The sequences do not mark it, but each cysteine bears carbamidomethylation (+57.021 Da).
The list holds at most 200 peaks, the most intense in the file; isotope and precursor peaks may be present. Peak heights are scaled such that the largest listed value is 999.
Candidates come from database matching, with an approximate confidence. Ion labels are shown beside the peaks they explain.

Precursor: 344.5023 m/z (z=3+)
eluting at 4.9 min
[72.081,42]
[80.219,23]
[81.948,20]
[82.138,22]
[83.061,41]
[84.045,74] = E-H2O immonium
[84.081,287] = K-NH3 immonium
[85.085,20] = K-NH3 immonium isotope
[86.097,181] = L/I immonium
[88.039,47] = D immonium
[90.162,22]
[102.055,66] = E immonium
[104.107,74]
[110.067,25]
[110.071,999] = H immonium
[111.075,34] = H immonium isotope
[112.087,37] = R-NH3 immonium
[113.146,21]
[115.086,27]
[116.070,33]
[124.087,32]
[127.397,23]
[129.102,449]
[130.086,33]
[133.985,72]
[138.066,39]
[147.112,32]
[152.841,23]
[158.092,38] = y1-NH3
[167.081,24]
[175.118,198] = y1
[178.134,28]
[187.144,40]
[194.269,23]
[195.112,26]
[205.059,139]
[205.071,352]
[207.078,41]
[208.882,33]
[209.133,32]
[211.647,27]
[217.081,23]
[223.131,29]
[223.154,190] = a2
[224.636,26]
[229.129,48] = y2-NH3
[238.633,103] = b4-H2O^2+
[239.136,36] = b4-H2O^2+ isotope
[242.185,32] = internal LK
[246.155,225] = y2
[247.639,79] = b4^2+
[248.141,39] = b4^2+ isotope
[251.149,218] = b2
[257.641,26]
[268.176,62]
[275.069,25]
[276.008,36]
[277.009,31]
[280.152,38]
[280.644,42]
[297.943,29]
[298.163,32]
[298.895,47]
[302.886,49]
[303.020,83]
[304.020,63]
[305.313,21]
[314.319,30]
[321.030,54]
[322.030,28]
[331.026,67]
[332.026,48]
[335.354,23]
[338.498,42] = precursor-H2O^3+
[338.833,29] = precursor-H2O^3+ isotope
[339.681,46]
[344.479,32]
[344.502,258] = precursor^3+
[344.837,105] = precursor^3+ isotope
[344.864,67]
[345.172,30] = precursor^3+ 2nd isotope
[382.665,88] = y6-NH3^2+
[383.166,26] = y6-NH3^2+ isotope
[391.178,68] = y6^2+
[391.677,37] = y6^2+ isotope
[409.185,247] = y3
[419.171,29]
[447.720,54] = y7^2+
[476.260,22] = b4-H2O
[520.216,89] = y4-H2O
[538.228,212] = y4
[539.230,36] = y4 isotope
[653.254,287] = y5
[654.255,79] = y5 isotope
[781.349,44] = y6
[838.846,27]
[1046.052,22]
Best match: HLKDEM(diox)AR
Est. probability: 0.90
Modified residues: dioxidation on M6
Chemical formula: C41H70N14O15S
Monoisotopic mass: 1030.4866 Da
Precursor mass error: -1.5 ppm
Share of listed intensity explained: 61%
Bonds covered: 7 of 7
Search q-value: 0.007
Observed mass: 1030.485 Da

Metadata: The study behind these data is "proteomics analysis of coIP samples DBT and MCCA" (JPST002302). Species of origin: Mus musculus. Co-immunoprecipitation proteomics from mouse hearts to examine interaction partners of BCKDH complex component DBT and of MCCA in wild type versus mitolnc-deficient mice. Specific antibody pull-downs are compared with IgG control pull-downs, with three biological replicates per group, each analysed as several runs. Conditions of this sample: genotype: wild type; treatment: IgG control pull-down. The digestion used trypsin. MS2 spectra: HCD, acquired on Q Exactive.